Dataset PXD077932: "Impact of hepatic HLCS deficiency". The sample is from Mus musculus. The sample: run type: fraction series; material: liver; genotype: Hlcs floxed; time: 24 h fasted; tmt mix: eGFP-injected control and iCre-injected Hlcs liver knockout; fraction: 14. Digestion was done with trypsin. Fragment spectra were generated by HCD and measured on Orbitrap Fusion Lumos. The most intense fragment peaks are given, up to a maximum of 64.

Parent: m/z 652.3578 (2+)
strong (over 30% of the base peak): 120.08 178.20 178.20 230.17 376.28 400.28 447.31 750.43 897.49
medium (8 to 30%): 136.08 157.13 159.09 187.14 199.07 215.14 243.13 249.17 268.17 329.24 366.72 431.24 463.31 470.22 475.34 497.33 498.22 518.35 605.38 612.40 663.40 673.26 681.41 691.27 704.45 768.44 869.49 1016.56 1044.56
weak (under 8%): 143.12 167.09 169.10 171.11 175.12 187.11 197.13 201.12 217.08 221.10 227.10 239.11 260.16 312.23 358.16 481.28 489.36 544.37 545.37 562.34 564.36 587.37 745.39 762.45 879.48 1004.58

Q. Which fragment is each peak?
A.
120.08  imm. F
897.49  b7
400.28  b2
230.17  cleaved tag
750.43  b6-H2O
768.44  b6
869.49  a7
329.24  b1
1044.56  b8
681.41  b5
497.33  b3
1016.56  a8
498.22  int. PPSSE
663.40  b5-H2O
879.48  b7-H2O
260.16  y3

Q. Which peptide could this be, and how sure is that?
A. [TMT6plex]-VAPPSSEFIGA, secure, 99%

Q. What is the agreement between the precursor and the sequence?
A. Expected m/z 652.3584; deviation -0.9 ppm.